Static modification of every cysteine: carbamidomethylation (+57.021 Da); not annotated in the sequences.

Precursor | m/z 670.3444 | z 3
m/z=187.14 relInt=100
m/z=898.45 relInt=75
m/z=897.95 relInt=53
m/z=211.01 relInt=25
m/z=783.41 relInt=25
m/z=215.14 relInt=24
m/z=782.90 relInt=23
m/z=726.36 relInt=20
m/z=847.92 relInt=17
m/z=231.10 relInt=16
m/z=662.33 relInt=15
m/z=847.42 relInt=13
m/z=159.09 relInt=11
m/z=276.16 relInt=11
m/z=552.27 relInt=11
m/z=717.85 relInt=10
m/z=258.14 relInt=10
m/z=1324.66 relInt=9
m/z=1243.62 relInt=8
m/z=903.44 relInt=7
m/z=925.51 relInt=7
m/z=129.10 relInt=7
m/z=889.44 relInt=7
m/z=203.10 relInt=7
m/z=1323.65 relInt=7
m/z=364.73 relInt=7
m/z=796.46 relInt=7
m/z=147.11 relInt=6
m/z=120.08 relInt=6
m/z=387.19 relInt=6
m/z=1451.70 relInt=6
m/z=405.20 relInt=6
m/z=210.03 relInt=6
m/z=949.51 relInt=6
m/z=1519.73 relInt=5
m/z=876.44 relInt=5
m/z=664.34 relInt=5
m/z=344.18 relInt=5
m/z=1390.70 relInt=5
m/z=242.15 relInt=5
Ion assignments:
120.08,immonium F
129.10,y1-18
147.11,y1
187.14,a2
203.10,y3^2
215.14,b2
231.10,int(TE)
242.15,int(IQ)
258.14,y2-18
276.16,y2
344.18,int(LTE)
387.19,y3-18
405.20,y3
552.27,y4
662.33,y11^2
664.34,precursor-18^3
717.85,y12-17^2
726.36,y12^2
782.90,y13^2
783.41,y13^2 iso1
847.42,y14^2
847.92,y14^2 iso1
889.44,y15-17^2
897.95,y15^2
898.45,y15^2 iso1
949.51,y7
1323.65,y11
1324.66,y11 iso1
1451.70,y12
Best match: TLTEIQSTADRQIFEEK
Estimated confidence: high, 99%
Mods: none; Mass error: +0.0 ppm; Matched intensity: 85%; Cleavages seen: 10 of 16; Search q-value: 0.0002; Residues whose order the peaks leave open: T1-L2, S7-D10, R11-I13

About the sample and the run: Protein digestion was performed with trypsin. Mass spectrometer Orbitrap Fusion, fragmentation HCD.